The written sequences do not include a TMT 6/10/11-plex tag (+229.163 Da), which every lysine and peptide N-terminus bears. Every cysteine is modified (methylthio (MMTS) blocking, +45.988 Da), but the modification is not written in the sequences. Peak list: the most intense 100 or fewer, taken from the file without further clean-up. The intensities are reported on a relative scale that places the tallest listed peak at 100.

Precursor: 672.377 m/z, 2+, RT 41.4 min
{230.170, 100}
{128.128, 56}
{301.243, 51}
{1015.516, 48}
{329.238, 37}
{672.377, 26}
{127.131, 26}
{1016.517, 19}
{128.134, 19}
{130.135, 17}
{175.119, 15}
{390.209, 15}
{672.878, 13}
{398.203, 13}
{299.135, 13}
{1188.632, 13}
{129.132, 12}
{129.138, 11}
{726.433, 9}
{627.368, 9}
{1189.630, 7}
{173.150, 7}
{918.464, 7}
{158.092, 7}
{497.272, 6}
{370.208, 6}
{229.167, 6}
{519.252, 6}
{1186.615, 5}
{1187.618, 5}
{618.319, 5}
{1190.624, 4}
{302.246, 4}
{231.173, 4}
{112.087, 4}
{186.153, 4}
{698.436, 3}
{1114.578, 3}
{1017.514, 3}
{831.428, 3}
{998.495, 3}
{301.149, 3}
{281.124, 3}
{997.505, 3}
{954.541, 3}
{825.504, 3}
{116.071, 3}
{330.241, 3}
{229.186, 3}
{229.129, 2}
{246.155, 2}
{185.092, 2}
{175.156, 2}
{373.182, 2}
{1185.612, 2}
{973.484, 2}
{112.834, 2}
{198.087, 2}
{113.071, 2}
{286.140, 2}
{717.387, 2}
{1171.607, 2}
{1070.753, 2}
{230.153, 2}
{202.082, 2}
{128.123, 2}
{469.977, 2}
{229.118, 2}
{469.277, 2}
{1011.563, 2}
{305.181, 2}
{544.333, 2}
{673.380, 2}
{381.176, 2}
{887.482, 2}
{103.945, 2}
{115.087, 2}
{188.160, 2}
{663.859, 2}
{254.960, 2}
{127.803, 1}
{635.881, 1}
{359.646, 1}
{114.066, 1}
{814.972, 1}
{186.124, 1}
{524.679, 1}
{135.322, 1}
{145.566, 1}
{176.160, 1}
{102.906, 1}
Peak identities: 112.087 = R-NH3 immonium, 127.131 = reporter, 128.123 = reporter, 128.128 = reporter, 128.134 = reporter, 129.132 = reporter, 129.138 = reporter, 130.135 = reporter, 158.092 = y1-NH3+, 175.119 = y1+, 185.092 = internal-PS, 202.082 = internal-SN, 229.118 = internal-VE, 229.129 = y2-NH3+, 230.170 = whole tag, 231.173 = whole tag M+1, 246.155 = y2+, 281.124 = internal-PSN-H2O, 286.140 = internal-VEG, 299.135 = internal-PSN, 301.149 = y6-NH3++, 301.243 = a1+, 302.246 = a1+ M+1, 329.238 = b1+, 330.241 = b1+ M+1, 373.182 = y4-NH3+, 390.209 = y4+, 398.203 = internal-PSNV, 497.272 = internal-PSNVV, 519.252 = y5+, 618.319 = y6+, 627.368 = b4+, 663.859 = prec-NH3++, 672.377 = prec++, 672.878 = prec++ M+1, 673.380 = prec++ M+2, 698.436 = a5+, 717.387 = y7+, 726.433 = b5+, 825.504 = b6+, 831.428 = y8+, 918.464 = y9+, 954.541 = b7+, 997.505 = y10-H2O+, 998.495 = y10-NH3+, 1011.563 = b8+, 1015.516 = y10+, 1016.517 = y10+ M+1, 1017.514 = y10+ M+2
Call: VPSNVVEGSAR
Confidence: 99%
Elemental formula: C54[13C]4H99N16[15N]O19; Bond coverage: 10 of 10

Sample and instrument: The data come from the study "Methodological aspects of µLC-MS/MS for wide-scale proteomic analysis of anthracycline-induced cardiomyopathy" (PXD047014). This sample is of Oryctolagus cuniculus origin. Recorded for this sample: strain: New Zealand White; material: left ventricular myocardium; tmt channels: daunorubicin-treated and saline control, 3 animals each. The protease here was trypsin. Spectra from Q Exactive, fragmentation method HCD.